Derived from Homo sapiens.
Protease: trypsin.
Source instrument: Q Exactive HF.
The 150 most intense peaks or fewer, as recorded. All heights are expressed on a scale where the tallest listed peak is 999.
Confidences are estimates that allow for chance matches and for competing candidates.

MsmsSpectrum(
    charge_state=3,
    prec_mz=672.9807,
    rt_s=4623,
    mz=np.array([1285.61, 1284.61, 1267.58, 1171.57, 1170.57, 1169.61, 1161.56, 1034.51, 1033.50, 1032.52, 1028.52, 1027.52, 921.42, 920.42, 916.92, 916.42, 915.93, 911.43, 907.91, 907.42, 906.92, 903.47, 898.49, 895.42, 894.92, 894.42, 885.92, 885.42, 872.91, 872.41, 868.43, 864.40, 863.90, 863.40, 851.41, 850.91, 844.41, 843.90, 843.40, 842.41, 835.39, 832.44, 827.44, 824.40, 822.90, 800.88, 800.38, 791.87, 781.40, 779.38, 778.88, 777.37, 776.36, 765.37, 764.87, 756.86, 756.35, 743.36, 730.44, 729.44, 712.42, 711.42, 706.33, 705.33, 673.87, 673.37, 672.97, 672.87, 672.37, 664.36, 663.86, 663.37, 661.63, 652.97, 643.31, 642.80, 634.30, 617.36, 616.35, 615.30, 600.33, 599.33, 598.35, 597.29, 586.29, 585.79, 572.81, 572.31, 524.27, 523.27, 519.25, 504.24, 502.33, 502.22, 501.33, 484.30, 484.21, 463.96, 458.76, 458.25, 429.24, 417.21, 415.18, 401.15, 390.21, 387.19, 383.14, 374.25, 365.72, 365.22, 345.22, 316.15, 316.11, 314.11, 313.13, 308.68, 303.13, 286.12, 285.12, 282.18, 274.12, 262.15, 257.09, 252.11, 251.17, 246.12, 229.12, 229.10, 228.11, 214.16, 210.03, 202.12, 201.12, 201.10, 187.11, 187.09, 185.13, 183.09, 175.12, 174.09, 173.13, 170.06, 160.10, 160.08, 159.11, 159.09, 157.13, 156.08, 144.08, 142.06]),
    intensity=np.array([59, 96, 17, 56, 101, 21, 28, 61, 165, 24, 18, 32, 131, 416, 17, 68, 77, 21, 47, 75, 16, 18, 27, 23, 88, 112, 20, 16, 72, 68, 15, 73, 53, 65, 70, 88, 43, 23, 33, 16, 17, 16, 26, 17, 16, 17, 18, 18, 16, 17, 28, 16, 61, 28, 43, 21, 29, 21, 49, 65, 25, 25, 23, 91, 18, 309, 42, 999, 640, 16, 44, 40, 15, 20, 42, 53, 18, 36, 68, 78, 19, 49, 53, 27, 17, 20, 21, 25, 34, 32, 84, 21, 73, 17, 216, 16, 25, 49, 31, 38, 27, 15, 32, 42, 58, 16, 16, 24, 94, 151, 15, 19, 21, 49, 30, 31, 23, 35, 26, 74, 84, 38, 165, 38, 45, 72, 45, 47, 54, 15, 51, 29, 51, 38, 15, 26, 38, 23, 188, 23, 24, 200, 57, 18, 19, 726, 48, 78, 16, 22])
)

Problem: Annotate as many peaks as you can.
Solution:
m/z 159.09: Imm-W
m/z 920.42: y8
m/z 175.12: y1
m/z 1033.50: y9
m/z 921.42: y8 isotope
m/z 1170.57: y10
m/z 1284.61: y11
m/z 705.33: y5
m/z 519.25: y4
m/z 274.12: b2
m/z 915.93: y17^2+
m/z 907.42: y17-NH3^2+
m/z 872.91: y16^2+ isotope
m/z 246.12: a2
m/z 872.41: y16^2+
m/z 916.42: y17^2+ isotope
m/z 863.40: y7
m/z 1034.51: y9 isotope
m/z 776.36: y6
m/z 1285.61: y11 isotope
m/z 390.21: y3
m/z 160.10: Imm-W isotope
m/z 1171.57: y10 isotope
m/z 642.80: y11^2+
m/z 907.91: y17-NH3^2+ isotope
m/z 764.87: y13^2+
m/z 643.31: y11^2+ isotope
m/z 262.15: y2
m/z 252.11: int(NH)
m/z 415.18: b8-H2O^2+
m/z 313.13: b3-H2O
m/z 756.35: y13-NH3^2+
m/z 765.37: y13^2+ isotope
m/z 484.21: b9-NH3^2+
m/z 706.33: y5 isotope
m/z 303.13: int(SGSA)
m/z 756.86: y13-NH3^2+ isotope
m/z 585.79: y10^2+
m/z 800.38: y14^2+
m/z 634.30: y11-NH3^2+
m/z 791.87: y14-NH3^2+
m/z 1267.58: y11-NH3
m/z 916.92: y17^2+ 2nd isotope
m/z 835.39: y15-NH3^2+
m/z 800.88: y14^2+ isotope
m/z 586.29: y10^2+ isotope
m/z 906.92: y17-H2O^2+
m/z 777.37: y6 isotope

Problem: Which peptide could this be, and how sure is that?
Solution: WSGSASR(+0.98)NHLGSAWEQSR
Reliability: 90%
Could also be: n/a